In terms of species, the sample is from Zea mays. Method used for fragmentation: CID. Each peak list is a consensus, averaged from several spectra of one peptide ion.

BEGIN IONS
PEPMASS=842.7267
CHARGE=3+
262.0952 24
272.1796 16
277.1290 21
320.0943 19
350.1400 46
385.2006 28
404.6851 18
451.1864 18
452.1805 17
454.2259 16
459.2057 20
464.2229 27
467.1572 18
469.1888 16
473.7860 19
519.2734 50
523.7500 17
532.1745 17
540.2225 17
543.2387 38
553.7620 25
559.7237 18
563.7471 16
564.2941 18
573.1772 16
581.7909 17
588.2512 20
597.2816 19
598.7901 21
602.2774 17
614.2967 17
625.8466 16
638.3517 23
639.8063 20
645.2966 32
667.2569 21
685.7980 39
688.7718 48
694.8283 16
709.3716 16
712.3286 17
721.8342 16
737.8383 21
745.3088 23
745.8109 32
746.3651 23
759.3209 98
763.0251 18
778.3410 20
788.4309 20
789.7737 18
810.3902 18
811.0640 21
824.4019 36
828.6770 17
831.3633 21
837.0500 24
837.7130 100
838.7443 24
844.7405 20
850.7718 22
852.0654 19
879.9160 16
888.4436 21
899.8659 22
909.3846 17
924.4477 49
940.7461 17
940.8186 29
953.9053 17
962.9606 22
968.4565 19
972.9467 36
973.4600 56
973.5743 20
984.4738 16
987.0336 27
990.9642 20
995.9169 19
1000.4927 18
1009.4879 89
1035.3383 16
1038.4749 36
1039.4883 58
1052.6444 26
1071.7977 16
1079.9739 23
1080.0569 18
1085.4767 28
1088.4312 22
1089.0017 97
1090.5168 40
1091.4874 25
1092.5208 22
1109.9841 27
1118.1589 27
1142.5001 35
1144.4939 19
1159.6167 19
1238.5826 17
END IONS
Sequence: YWTMWKLPMFGC(cam)TDATQVYK
Reliability: very high, 99%
Could also be: none
Modified residues: carbamidomethylation on C12; Molecular formula: C118H168N26O30S3; Monoisotopic mass: 2525.1582 Da; Matched intensity: 31%; Bond coverage: 12 of 19; Order not shown by the fragments: Y1-W2, K6-L7, C12-T13, T16-K20
Peaks accounted for:
* 759.3209 = y13^2
* 1089.0017 = y18^2
* 1009.4879 = b7
* 973.4600 = y16^2 M+1
* 350.1400 = b2
* 543.2387 = y9^2
* 824.4019 = y7
* 972.9467 = y16^2
* 1038.4749 = y17^2
* 1142.5001 = y10
* 645.2966 = y11^2
* 1085.4767 = y9
* 553.7620 = b8^2
* 837.0500 = precursor-NH3^3
* 1079.9739 = y18-H2O^2
* 638.3517 = y5
* 451.1864 = b3
* 712.3286 = b11-H2O^2
* 909.3846 = b14^2
* 454.2259 = y8-H2O^2
* 709.3716 = y6
* 879.9160 = y15^2